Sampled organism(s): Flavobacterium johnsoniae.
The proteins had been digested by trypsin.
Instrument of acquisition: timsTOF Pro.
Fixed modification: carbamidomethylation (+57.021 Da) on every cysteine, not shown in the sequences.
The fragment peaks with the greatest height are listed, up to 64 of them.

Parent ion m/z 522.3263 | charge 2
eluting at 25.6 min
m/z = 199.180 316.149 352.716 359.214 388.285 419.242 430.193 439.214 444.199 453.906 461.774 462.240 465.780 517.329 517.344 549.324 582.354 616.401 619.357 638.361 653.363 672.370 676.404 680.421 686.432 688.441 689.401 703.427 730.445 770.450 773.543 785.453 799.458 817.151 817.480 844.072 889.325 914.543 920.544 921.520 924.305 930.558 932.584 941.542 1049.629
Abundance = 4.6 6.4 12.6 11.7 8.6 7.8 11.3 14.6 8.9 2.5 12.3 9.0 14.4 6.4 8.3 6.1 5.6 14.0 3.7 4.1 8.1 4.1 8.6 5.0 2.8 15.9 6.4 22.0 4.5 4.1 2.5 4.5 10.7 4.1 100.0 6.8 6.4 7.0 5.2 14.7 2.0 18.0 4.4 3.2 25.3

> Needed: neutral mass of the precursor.
With 1.00728 as the proton mass, (m/z − 1.00728) × 2 = 1042.638 Da.

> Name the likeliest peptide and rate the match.
ILNSVELKK (99%)

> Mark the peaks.
a2+ (199.180); int SVE (316.149); y3+ (388.285); int NSVE (430.193); y8++ (465.780); y4+ (517.329); y5+ (616.401); b6-H2O+ (638.361); y6+ (703.427); y7-H2O+ (799.458); y7+ (817.480); y8+ (930.558)

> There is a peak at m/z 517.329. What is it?
Ion y4+ is the peak at m/z 517.329: the last 4 residues (ELKK), charge 1+.

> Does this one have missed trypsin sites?
1, namely after K8.

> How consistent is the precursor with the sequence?
The theoretical value, m/z 522.3266, yields a relative error of -0.6 ppm.